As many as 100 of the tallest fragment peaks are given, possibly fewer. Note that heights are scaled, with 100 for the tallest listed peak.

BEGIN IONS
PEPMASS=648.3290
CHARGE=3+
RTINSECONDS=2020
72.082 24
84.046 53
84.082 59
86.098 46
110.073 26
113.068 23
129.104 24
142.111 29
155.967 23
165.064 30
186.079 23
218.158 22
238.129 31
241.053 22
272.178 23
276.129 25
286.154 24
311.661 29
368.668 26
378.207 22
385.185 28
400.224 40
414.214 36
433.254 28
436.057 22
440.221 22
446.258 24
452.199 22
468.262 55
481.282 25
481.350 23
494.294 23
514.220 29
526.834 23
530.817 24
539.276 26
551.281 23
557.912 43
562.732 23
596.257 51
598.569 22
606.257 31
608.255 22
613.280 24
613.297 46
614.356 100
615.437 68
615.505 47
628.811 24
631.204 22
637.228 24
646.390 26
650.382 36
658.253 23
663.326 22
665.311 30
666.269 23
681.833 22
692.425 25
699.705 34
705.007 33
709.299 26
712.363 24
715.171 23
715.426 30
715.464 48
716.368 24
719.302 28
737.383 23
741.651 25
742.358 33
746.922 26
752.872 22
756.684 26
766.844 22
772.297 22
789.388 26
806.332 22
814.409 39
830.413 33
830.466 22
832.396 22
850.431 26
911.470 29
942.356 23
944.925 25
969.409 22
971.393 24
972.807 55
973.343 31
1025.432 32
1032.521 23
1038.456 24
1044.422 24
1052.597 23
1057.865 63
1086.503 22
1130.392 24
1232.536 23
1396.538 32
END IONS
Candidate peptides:
1) EKAEEQGLEVDTPAEVAK (prob. 60%)
2) none of these (prob. 40%)
Measured neutral mass: 1941.965 Da
Assignments: 446.258 (y4+), 614.356 (y6+), 830.413 (y8+), 665.311 (b12++), 129.104 (y1-H2O+), 911.470 (y9-H2O+), 440.221 (b4-H2O+), 72.082 (V immonium), 84.046 (E-H2O immonium), 84.082 (K-NH3 immonium), 86.098 (L/I immonium)

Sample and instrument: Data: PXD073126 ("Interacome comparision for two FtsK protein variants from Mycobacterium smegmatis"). This one is from Mycolicibacterium smegmatis MKD8. Sample conditions: material: cell lysate; genotype: N-terminally truncated FtsK-HaloTag (sFtsK-HT); time: exponential phase (OD600 about 0.8); extract: HaloTag affinity pull-down, on-bead tryptic digest. Digestion of the proteins employed trypsin. The instrument was Synapt XS.